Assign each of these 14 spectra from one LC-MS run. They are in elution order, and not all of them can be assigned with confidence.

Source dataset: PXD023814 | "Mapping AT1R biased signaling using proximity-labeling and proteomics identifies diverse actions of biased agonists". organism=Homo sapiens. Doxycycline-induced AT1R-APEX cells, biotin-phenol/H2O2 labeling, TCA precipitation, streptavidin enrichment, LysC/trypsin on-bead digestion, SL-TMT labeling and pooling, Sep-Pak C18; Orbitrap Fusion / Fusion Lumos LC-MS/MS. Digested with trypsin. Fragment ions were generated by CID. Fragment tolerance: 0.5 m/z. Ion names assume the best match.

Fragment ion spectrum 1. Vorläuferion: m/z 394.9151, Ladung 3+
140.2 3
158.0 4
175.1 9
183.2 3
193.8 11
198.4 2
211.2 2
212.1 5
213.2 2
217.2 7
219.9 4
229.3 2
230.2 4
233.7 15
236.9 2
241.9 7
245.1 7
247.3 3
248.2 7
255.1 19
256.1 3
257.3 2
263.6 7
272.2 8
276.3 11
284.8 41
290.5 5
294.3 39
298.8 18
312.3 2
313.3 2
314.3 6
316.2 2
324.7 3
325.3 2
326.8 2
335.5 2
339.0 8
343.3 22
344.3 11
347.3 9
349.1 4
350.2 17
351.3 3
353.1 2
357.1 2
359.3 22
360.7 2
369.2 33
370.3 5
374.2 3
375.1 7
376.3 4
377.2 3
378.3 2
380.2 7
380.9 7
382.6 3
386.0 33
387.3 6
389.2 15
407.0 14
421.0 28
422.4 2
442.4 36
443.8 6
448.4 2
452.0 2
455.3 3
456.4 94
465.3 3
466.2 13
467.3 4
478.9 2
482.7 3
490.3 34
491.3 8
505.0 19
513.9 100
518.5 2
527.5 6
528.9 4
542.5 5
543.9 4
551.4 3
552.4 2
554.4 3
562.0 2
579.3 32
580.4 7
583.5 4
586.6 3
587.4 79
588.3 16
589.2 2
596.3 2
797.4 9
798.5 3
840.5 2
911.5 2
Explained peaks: 456.4 = b6++; 587.4 = y5; 294.3 = y5++; 490.3 = y4; 386.0 = b1; 579.3 = b3-NH3; 421.0 = b5++; 343.3 = y3; 255.1 = y2-NH3; 505.0 = b7++; 298.8 = b3++; 588.3 = y5 isotope; 389.2 = precursor-H2O+++; 466.2 = b2-NH3; 193.8 = b1++; 175.1 = y1; 797.4 = y7; 347.3 = b4++; 491.3 = y4 isotope; 272.2 = y2; 580.4 = b3-NH3 isotope; 467.3 = b2-NH3 isotope; 798.5 = y7 isotope; 455.3 = a2; 596.3 = b3; 911.5 = b6; 840.5 = b5
Candidates, best first:
  (tmt)-RPLPFAPR: firm, 99%
Monoisotopic mass: 1181.7236 Da | Bonds covered: 6 of 7 | Protein: 182 kDa tankyrase-1-binding protein (TNKS1BP1, Q9C0C2) | Protein's organism: Homo sapiens | Neutral mass: 1181.723 Da | Stretches of unproven order: P2-L3

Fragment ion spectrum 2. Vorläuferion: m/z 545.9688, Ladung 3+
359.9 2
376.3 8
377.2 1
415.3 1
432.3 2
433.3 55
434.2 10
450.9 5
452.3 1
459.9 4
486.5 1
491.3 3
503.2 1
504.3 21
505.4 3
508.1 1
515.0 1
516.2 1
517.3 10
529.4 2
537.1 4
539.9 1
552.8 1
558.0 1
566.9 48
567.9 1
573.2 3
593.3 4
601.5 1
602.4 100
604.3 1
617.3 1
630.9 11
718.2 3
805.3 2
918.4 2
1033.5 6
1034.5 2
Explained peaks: 602.4 = b9++; 433.3 = y2; 566.9 = b8++; 504.3 = y3; 630.9 = b10++; 517.3 = b7++; 434.2 = y2 isotope; 376.3 = y1; 1033.5 = b7; 593.3 = b9-H2O++; 505.4 = y3 isotope; 1034.5 = b7 isotope; 377.2 = y1 isotope
Candidates, best first:
  (tmt)-EEETSIDVAGK(tmt): firm, 99%
Monoisotopic mass: 1634.8769 Da | Bonds covered: 4 of 10 | Protein: Monocarboxylate transporter 1 (SLC16A1, P53985) | Protein's organism: Homo sapiens | Neutral mass: 1634.885 Da | Stretches of unproven order: E1-D7

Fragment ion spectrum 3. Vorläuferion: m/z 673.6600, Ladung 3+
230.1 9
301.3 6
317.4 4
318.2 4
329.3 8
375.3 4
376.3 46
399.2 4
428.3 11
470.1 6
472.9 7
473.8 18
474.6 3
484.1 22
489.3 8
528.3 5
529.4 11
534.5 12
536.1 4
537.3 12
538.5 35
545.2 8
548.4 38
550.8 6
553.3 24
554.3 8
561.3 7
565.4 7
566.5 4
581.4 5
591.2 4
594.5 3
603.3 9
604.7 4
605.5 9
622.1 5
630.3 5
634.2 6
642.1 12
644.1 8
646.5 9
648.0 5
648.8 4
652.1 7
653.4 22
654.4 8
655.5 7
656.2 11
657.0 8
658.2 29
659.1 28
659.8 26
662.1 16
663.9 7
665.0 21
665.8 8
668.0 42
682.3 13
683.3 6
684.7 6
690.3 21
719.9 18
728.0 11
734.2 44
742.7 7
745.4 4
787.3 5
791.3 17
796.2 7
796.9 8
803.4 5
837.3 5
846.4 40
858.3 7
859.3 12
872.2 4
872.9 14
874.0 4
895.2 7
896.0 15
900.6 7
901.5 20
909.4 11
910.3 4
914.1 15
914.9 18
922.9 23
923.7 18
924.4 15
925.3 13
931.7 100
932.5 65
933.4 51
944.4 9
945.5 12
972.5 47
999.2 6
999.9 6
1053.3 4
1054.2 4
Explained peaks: none
Candidates, best first: no confident match
Neutral mass: 2017.958 Da

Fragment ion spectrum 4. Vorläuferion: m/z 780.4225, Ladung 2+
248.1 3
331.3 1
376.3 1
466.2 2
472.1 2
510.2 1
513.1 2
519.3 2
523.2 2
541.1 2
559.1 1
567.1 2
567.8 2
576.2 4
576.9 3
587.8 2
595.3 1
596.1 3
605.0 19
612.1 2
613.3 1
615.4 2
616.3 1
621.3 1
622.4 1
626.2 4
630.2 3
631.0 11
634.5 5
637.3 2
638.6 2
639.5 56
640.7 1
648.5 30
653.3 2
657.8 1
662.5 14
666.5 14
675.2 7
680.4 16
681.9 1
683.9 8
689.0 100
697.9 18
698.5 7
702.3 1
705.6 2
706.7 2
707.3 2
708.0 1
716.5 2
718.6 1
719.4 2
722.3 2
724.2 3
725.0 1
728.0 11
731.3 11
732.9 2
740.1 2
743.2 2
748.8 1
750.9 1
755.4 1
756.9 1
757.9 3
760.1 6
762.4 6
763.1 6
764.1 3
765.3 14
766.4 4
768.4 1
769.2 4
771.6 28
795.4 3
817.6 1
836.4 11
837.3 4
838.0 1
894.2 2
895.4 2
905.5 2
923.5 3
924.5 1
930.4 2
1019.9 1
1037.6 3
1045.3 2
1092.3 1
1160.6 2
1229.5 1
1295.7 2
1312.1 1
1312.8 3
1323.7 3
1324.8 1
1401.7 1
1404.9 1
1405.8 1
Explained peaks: 689.0 = b12-H2O++; 639.5 = b11-H2O++; 648.5 = b11++ or b4-H2O; 771.6 = precursor-H2O++; 605.0 = b10++; 697.9 = b12++; 765.3 = b5; 666.5 = b4; 836.4 = b6; 766.4 = b5 isotope; 837.3 = b6 isotope; 724.2 = y7; 923.5 = b7; 795.4 = y8; 1037.6 = b8; 894.2 = y9; 924.5 = b7 isotope; 725.0 = y7 isotope
Candidates, best first:
  (tmt)-VHTVVASNNGSVF: firm, 99%
Monoisotopic mass: 1558.8306 Da | Bonds covered: 7 of 12 | Protein: Propionyl-CoA carboxylase alpha chain, mitochondrial (PCCA, P05165) | Protein's organism: Homo sapiens | Neutral mass: 1558.830 Da | Stretches of unproven order: V1-V4, N9-G10, S11-V12

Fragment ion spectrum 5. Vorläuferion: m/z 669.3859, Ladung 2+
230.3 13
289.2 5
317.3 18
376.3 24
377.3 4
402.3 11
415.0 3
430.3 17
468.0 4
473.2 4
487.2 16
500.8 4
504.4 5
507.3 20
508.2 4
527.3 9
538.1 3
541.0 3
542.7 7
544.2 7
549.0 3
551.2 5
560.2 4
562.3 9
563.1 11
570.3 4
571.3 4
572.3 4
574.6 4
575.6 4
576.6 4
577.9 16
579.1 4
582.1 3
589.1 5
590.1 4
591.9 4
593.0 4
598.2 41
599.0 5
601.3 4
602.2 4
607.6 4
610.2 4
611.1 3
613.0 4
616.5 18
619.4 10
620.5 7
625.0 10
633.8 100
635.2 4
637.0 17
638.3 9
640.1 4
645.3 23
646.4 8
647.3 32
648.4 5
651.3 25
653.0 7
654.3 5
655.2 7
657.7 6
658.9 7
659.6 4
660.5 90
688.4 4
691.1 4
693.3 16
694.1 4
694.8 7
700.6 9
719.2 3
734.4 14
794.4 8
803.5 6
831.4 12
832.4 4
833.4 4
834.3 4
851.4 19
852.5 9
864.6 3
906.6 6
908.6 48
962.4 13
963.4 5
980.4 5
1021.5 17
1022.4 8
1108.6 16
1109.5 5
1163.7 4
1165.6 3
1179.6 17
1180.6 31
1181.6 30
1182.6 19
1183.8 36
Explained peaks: 660.5 = precursor-H2O++; 908.6 = y6; 376.3 = y1; 645.3 = b5; 507.3 = y2; 851.4 = y5; 317.3 = b1; 430.3 = b2; 1021.5 = y7; 693.3 = y3; 487.2 = b3; 962.4 = b7; 831.4 = b6; 402.3 = a2; 852.5 = y5 isotope; 646.4 = b5 isotope; 794.4 = y4; 1022.4 = y7 isotope; 963.4 = b7 isotope; 289.2 = a1; 377.3 = y1 isotope; 832.4 = b6 isotope; 508.2 = y2 isotope
Candidates, best first:
  (tmt)-SLGGTWMK(tmt): firm, 99%
Monoisotopic mass: 1336.7579 Da | Bonds covered: 7 of 7 | Protein: Epidermal growth factor receptor kinase substrate 8 (EPS8, Q12929) | Protein's organism: Homo sapiens | Neutral mass: 1336.757 Da | Stretches of unproven order: none

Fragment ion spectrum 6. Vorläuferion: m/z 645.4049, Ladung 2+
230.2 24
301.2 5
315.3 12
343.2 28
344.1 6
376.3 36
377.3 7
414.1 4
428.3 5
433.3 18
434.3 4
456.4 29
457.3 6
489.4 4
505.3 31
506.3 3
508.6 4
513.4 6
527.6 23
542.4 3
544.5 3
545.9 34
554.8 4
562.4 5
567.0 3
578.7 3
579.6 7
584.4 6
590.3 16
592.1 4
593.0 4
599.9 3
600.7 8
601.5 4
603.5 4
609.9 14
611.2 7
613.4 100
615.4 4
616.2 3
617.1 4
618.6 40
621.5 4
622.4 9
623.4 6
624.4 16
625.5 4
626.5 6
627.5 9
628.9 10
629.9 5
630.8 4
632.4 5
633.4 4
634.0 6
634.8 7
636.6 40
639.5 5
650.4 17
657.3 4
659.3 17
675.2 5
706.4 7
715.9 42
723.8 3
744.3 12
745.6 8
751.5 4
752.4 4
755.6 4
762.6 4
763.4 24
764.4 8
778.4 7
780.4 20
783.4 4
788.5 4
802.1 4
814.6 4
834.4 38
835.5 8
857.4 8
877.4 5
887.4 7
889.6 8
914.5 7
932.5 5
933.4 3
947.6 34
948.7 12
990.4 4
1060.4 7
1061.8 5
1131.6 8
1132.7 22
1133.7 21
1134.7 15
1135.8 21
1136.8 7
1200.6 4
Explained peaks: 636.6 = precursor-H2O++; 834.4 = y6; 376.3 = y1; 947.6 = y7; 456.4 = b2; 343.2 = b1; 763.4 = y5; 433.3 = y2; 948.7 = y7 isotope; 315.3 = a1; 764.4 = y5 isotope; 835.5 = y6 isotope; 377.3 = y1 isotope; 706.4 = y4; 914.5 = b7; 584.4 = b4; 457.3 = b2 isotope; 428.3 = a2; 434.3 = y2 isotope
Candidates, best first:
  (tmt)-LIAGC(cam)IGK(tmt): firm, 98%
Monoisotopic mass: 1288.7943 Da | Bonds covered: 6 of 7 | Protein: Exportin-5 (XPO5, Q9HAV4) | Protein's organism: Homo sapiens | Neutral mass: 1288.795 Da | Stretches of unproven order: C5-I6

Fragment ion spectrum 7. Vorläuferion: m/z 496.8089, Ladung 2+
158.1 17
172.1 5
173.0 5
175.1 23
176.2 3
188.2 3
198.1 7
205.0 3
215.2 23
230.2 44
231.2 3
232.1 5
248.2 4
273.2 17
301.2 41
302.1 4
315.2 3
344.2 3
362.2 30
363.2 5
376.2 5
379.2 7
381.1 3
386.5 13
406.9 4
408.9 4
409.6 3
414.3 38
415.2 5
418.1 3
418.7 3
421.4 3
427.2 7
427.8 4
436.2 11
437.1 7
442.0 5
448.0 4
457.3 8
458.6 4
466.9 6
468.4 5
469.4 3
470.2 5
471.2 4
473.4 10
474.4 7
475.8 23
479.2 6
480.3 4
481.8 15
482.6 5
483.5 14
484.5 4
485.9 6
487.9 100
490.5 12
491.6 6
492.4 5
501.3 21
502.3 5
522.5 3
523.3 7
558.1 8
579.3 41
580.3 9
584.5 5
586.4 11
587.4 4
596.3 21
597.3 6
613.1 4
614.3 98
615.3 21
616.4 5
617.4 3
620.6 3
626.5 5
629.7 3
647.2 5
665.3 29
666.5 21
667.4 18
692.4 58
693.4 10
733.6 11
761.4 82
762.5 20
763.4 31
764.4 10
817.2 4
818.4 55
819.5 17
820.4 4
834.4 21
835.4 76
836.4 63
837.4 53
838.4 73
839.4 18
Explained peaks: 487.9 = precursor-H2O++; 614.3 = b4; 761.4 = b5; 692.4 = y6; 818.4 = b6; 301.2 = b1; 579.3 = y5; 414.3 = b2; 362.2 = y3-NH3; 175.1 = y1; 615.3 = b4 isotope; 596.3 = b4-H2O; 501.3 = b3; 762.5 = b5 isotope; 819.5 = b6 isotope; 158.1 = y1-NH3; 273.2 = a1; 586.4 = a4; 693.4 = y6 isotope; 473.4 = a3; 580.3 = y5 isotope; 379.2 = y3; 597.3 = b4-H2O isotope; 415.2 = b2 isotope; 502.3 = b3 isotope; 232.1 = y2; 363.2 = y3-NH3 isotope
Candidates, best first:
  (tmt)-AISLFGR: firm, 99%
Monoisotopic mass: 991.6018 Da | Bonds covered: 6 of 6 | Protein: Acetyl-CoA carboxylase 1 (ACACA, Q13085) | Protein's organism: Homo sapiens | Neutral mass: 991.603 Da | Stretches of unproven order: none

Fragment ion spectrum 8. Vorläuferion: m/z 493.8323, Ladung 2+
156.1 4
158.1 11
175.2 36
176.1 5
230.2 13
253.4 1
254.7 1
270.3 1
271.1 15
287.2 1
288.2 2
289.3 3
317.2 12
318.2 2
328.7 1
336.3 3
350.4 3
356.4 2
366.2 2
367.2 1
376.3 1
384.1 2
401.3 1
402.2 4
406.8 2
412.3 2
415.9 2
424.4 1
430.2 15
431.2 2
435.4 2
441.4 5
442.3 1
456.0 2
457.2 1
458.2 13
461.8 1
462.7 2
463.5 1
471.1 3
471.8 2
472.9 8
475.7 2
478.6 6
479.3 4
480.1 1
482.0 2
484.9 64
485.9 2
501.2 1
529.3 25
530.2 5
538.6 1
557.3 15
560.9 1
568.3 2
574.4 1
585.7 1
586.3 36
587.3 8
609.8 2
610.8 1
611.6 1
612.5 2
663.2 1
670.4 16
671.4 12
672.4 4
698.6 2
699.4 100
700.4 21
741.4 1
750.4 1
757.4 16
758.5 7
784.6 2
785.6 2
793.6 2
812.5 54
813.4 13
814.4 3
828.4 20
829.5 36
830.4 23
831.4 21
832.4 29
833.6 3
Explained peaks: 699.4 = b5; 484.9 = precursor-H2O++; 812.5 = b6; 586.3 = b4; 175.2 = y1; 529.3 = b3; 700.4 = b5 isotope; 670.4 = y6; 271.1 = y2-NH3; 430.2 = b2; 557.3 = y5; 458.2 = y4; 813.4 = b6 isotope; 317.2 = b1; 158.1 = y1-NH3; 587.3 = b4 isotope; 530.2 = b3 isotope; 402.2 = a2; 412.3 = b2-H2O; 431.2 = b2 isotope; 384.1 = y3-NH3
Candidates, best first:
  (tmt)-SLVGLLR: firm, 99%
Monoisotopic mass: 985.6487 Da | Bonds covered: 6 of 6 | Protein: Eukaryotic translation initiation factor 3 subunit L (EIF3L, Q9Y262) | Protein's organism: Homo sapiens | Neutral mass: 985.650 Da | Stretches of unproven order: none

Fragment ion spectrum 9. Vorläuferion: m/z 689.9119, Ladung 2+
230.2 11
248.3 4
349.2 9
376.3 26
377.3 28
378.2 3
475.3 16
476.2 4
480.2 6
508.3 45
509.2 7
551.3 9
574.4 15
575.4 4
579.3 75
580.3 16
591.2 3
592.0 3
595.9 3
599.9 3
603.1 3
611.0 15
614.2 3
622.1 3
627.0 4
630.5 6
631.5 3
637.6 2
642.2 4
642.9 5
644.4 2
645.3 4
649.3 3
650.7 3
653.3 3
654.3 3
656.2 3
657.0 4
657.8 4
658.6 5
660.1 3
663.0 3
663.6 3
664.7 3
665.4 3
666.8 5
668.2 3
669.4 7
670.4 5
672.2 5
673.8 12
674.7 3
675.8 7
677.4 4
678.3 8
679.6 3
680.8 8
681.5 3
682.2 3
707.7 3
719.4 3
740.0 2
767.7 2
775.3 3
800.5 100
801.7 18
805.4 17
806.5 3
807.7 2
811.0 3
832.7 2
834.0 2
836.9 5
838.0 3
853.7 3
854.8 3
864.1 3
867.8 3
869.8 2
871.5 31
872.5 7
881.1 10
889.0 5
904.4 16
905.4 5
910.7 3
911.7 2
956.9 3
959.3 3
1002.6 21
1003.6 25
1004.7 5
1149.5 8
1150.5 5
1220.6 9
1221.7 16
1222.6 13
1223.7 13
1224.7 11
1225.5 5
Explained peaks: 800.5 = y5; 579.3 = b3; 508.3 = b2; 871.5 = y6; 377.3 = b1; 376.3 = y1; 1003.6 = b7; 1002.6 = y7; 801.7 = y5 isotope; 805.4 = b5; 904.4 = b6; 580.3 = b3 isotope; 475.3 = y2; 574.4 = y3; 349.2 = a1; 551.3 = a3; 509.2 = b2 isotope; 872.5 = y6 isotope; 480.2 = a2; 905.4 = b6 isotope; 1004.7 = b7 isotope; 476.2 = y2 isotope; 575.4 = y3 isotope; 806.5 = b5 isotope; 378.2 = b1 isotope
Candidates, best first:
  (tmt)-FMAPEVVK(tmt): firm, 99%
Monoisotopic mass: 1377.8096 Da | Bonds covered: 6 of 7 | Protein: Peripheral plasma membrane protein CASK (CASK, O14936) | Protein's organism: Homo sapiens | Neutral mass: 1377.809 Da | Stretches of unproven order: P4-E5

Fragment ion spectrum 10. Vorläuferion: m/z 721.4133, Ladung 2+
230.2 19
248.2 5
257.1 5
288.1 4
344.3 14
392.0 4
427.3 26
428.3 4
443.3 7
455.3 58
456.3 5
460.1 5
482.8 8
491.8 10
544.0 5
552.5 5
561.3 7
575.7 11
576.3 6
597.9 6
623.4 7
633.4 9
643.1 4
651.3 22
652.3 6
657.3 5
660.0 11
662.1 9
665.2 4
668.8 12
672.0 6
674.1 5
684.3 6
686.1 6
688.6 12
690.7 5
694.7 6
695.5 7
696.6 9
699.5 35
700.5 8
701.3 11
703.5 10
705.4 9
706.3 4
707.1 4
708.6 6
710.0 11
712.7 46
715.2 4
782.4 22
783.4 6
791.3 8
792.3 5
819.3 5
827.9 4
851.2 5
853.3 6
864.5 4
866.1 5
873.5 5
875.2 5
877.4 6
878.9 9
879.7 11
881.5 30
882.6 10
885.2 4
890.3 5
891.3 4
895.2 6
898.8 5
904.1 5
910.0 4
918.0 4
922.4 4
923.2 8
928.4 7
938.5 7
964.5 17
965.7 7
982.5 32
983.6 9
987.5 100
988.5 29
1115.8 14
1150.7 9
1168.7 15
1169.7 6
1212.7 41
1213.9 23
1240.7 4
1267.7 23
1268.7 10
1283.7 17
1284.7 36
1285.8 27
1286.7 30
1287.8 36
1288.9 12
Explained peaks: 987.5 = y8; 455.3 = b2; 712.7 = precursor-H2O++; 982.5 = b7; 881.5 = b6; 988.5 = y8 isotope; 427.3 = a2; 1267.7 = b9; 782.4 = b5; 651.3 = b4; 964.5 = b7-H2O; 1168.7 = b8; 1268.7 = b9 isotope; 882.6 = b6 isotope; 1150.7 = b8-H2O; 983.6 = b7 isotope; 633.4 = b4-H2O; 791.3 = y6; 965.7 = b7-H2O isotope; 443.3 = y3-NH3; 561.3 = y4; 623.4 = a4; 1169.7 = b8 isotope; 783.4 = b5 isotope; 652.3 = b4 isotope; 456.3 = b2 isotope; 792.3 = y6 isotope; 460.1 = y3; 873.5 = y7-NH3; 257.1 = y2-NH3; 864.5 = b6-NH3
Candidates, best first:
  (tmt)-PQPVMVTWVR: firm, 99%
Monoisotopic mass: 1440.8114 Da | Bonds covered: 7 of 9 | Protein: Cell adhesion molecule 1 (CADM1, Q9BY67) | Protein's organism: Homo sapiens | Neutral mass: 1440.812 Da | Stretches of unproven order: P1-Q2, P3-V4

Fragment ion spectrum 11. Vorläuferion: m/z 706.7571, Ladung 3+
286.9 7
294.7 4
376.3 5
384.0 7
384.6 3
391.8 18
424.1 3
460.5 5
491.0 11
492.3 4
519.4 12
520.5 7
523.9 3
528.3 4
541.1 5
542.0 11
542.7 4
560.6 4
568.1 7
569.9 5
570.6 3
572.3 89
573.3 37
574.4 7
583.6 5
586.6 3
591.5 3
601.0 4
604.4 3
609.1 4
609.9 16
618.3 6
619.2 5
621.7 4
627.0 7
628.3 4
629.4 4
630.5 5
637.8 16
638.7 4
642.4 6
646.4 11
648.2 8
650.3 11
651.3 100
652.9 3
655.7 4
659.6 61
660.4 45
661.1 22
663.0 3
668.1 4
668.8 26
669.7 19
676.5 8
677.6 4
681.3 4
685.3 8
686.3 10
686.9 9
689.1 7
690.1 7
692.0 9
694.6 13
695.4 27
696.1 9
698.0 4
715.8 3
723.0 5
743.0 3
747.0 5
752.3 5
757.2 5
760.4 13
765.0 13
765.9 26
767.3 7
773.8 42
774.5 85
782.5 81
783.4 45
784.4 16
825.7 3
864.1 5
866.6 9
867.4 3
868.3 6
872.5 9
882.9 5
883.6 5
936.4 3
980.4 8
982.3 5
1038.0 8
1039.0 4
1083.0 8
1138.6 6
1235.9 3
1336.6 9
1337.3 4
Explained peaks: 572.3 = y3; 782.5 = y5; 783.4 = y5 isotope; 660.4 = b11-H2O++ or b11-NH3++; 773.8 = b13++; 573.3 = y3 isotope; 668.8 = b11++; 391.8 = y5++; 765.0 = b13-H2O++; 519.4 = b8++ or b3-H2O; 491.0 = b7++; 1336.6 = b11; 866.6 = b6 or y6-NH3; 980.4 = b7; 685.3 = y4; 676.5 = y11++; 627.0 = y10++; 767.3 = b5; 1138.6 = y9; 376.3 = y1; 883.6 = y6; 569.9 = y9++
Candidates, best first:
  (tmt)-LGHVMVNGPTTPIPVK(tmt): firm, 99%
Monoisotopic mass: 2117.2437 Da | Bonds covered: 8 of 15 | Protein: Pyruvate carboxylase, mitochondrial (PC, P11498) | Protein's organism: Homo sapiens | Neutral mass: 2117.249 Da | Stretches of unproven order: L1-M5, G8-T10, P14-V15

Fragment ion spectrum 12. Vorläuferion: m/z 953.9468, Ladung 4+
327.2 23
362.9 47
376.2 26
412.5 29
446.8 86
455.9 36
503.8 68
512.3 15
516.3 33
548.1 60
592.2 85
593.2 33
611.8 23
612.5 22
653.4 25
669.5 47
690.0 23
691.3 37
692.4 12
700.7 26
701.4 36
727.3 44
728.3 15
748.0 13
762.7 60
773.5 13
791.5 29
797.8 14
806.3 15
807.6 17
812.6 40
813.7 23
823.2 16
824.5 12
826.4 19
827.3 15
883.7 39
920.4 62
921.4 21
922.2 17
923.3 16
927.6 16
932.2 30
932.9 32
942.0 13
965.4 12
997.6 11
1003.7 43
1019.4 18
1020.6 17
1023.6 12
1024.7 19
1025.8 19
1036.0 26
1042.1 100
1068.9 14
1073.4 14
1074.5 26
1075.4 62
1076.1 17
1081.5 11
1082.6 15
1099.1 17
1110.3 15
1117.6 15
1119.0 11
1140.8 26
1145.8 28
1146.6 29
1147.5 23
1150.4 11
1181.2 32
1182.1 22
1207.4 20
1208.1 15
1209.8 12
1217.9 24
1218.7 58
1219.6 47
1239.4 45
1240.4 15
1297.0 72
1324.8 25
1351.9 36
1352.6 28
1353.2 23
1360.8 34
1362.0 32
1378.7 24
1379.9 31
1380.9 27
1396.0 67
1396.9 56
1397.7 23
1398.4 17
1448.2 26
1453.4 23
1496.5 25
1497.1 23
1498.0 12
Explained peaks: 592.2 = y3; 1396.0 = y23++; 920.4 = y6; 762.7 = b14++; 548.1 = b10++; 362.9 = b6++; 669.5 = b12++; 883.7 = b17++; 691.3 = y4; 455.9 = b8++; 593.2 = y3 isotope; 516.3 = b4; 1181.2 = y19++; 1145.8 = y18++; 376.2 = y1; 653.4 = b5; 1217.9 = b22++; 1378.7 = y10; 690.0 = y10++; 327.2 = b5++; 611.8 = b11++; 921.4 = y6 isotope; 826.4 = b16++; 1019.4 = y7; 823.2 = b7; 512.3 = b9++; 806.3 = y5; 1110.3 = b20++; 692.4 = y4 isotope; 1119.0 = y29+++; 1081.5 = y16++
Candidates, best first:
  (tmt)-ASAGHAVSIAQDDAGADDWETDPDFVNDVSEK(tmt) plus a sodium ion in place of a proton (+21.982 Da), site not determined: good, 90%
Protein: Src substrate cortactin (CTTN, Q14247) | Protein's organism: Homo sapiens | Neutral mass: 3811.758 Da

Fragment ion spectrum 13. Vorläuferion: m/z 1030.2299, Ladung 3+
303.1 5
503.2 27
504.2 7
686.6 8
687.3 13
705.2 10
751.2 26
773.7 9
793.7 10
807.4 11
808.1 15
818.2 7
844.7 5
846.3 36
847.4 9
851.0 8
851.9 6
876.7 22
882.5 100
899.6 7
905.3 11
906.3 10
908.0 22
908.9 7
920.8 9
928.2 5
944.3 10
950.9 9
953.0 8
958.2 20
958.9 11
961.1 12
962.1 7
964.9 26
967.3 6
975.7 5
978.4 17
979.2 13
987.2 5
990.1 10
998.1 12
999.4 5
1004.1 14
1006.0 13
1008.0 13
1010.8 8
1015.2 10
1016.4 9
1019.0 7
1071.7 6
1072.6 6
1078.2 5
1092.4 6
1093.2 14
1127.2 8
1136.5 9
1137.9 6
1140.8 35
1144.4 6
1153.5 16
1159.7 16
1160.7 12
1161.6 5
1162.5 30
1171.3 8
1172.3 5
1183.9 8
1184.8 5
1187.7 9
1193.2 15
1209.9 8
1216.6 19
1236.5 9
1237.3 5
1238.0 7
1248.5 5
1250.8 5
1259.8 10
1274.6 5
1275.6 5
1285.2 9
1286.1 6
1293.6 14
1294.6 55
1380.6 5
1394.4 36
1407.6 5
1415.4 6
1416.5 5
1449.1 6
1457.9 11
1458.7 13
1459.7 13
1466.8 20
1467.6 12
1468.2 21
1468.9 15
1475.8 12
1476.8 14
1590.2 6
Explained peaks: 882.5 = y19+++; 503.2 = y4; 751.2 = b9++; 964.9 = b13++; 908.0 = b12++; 1216.6 = y17++; 1293.6 = b19++; 687.3 = y6-H2O or b8++; 1475.8 = y13; 1457.9 = b22++; 905.3 = y8; 705.2 = y6; 920.8 = y20+++; 1236.5 = b18++; 1136.5 = b16++; 1127.2 = b16-H2O++; 1183.9 = b17-H2O++; 851.0 = b11++; 504.2 = y4 isotope; 818.2 = y7; 1274.6 = y11; 303.1 = y2
Candidates, best first:
  SEIDNVK(tmt)K(tmt)QISNLQQSISDAEQR: firm, 99%
Monoisotopic mass: 3087.6566 Da | Bonds covered: 15 of 22 | Protein: Keratin, type II cytoskeletal 1 (KRT1, P04264) | Protein's organism: Homo sapiens | Neutral mass: 3087.668 Da | Stretches of unproven order: S1-I3, N5-V6, K7-Q9, A20-E21

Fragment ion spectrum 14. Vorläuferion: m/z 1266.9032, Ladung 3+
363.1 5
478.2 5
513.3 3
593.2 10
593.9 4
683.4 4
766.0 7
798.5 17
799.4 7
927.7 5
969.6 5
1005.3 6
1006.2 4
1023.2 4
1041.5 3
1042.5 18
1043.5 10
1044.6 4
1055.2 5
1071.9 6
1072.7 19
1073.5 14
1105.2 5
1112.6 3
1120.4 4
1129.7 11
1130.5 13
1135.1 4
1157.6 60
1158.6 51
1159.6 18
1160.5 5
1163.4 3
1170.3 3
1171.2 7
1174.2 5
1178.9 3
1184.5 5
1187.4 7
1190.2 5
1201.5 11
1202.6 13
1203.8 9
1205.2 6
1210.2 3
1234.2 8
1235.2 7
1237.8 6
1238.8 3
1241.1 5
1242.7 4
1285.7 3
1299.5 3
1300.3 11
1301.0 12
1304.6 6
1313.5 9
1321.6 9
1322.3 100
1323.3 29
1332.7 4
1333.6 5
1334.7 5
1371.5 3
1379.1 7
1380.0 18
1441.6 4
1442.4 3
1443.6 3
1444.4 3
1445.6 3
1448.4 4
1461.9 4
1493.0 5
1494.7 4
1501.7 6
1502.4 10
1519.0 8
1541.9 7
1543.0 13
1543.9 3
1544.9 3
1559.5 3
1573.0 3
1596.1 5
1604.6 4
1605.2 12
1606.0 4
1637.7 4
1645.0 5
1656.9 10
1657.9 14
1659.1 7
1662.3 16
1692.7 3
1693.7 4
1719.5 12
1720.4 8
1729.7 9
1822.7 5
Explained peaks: 1157.6 = b9; 1042.5 = b8; 798.5 = b6; 1129.7 = y21++; 1201.5 = y11; 593.2 = y5; 1321.6 = y25++; 1729.7 = a15; 1234.2 = b22++; 799.4 = b6 isotope; 1379.1 = y26++; 1071.9 = y20++; 478.2 = y4; 363.1 = y3; 1184.5 = y11-NH3; 683.4 = b5; 513.3 = b3
Candidates, best first:
  (tmt)-LGLGIDEDDPTADDTSAAVTEEMPPLEGDDDTSR and a sodium ion in place of a proton (+21.982 Da), position not fixed by the fragments: tentative, 40%
  something else: tentative, 60%
Neutral mass: 3797.688 Da